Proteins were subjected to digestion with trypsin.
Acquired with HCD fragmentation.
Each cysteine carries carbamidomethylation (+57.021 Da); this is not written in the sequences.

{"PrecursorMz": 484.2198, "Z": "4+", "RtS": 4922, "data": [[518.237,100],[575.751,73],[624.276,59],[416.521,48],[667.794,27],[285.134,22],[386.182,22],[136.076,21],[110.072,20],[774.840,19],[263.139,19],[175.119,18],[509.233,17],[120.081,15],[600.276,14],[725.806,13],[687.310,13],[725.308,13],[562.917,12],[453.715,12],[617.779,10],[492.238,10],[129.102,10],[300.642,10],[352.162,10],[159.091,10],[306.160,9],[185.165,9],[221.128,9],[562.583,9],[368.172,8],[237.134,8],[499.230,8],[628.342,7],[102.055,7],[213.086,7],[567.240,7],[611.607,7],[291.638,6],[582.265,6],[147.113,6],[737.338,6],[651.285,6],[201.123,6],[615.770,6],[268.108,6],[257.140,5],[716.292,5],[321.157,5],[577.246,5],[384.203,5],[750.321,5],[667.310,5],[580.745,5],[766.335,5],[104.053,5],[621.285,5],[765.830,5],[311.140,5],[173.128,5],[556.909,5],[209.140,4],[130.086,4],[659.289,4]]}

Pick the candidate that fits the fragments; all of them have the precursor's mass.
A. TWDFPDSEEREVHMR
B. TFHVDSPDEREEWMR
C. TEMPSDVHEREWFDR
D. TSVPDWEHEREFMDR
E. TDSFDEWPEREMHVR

Final answer: B, TFHVDSPDEREEWMR. Ion types: b and y; matched: 3 for A, 19 for B, 2 for C, 3 for D and 2 for E.

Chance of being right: 99%
Labelled peaks: 518.237 is y7^2 | 575.751 is y8^2 | 624.276 is y9^2 | 416.521 is y9^3 | 667.794 is y10^2 | 285.134 is internal-FH | 386.182 is b3 | 110.072 is imm H | 774.840 is y12^2 | 175.119 is y1 | 509.233 is y7-18^2 | 120.081 is imm F | 600.276 is b5 | 725.806 is y11^2+i | 687.310 is b6 | 725.308 is y11^2 | 562.917 is y13^3+i | 453.715 is y6^2 | 492.238 is y3 | 300.642 is b5^2 | 352.162 is internal-HVD | 159.091 is imm W | 306.160 is y2 | 221.128 is a2 | 562.583 is y13^3 | 368.172 is b3-18 | 237.134 is internal-HV | 499.230 is internal-FHVD | 102.055 is imm E | 213.086 is internal-PD | 567.240 is y8-17^2 | 611.607 is y14^3 | 291.638 is b5-18^2 | 582.265 is b5-18 | 615.770 is y9-17^2 | 257.140 is internal-FH-28 | 384.203 is internal-FHV | 750.321 is y5 | 766.335 is y12-17^2 | 104.053 is imm M | 621.285 is y4 | 765.830 is y12-18^2 | 209.140 is internal-HV-28